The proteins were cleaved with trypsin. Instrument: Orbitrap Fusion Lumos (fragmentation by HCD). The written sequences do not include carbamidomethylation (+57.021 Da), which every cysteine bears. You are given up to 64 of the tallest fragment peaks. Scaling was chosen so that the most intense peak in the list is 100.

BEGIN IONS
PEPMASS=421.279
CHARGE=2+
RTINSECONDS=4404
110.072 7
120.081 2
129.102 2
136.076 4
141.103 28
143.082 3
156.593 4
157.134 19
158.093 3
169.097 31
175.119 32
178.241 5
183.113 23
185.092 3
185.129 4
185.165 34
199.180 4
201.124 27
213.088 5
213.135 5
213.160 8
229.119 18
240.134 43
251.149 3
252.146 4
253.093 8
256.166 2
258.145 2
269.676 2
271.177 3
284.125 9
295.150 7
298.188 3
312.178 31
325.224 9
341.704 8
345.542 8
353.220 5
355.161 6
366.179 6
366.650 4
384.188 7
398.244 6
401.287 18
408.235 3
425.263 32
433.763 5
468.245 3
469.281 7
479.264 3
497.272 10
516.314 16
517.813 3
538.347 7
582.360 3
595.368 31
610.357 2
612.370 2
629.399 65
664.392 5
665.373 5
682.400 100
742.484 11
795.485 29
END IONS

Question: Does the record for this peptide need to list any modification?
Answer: Nope.

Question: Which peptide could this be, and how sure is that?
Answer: VILDILR (0.98)

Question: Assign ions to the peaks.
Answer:
mz,ion
629.399,y5
185.165,a2
175.119,y1
401.287,y3
516.314,y4
742.484,y6
213.160,b2
271.177,y2-NH3
158.093,y1-NH3
612.370,y5-NH3
Likely co-fragmented peptide: LDPAAISGLLHR [z=3] - b2 229.119, y2 312.178, y3 425.263, b5 468.245, y4 538.347, y5 595.368, y6 682.400, y7 795.485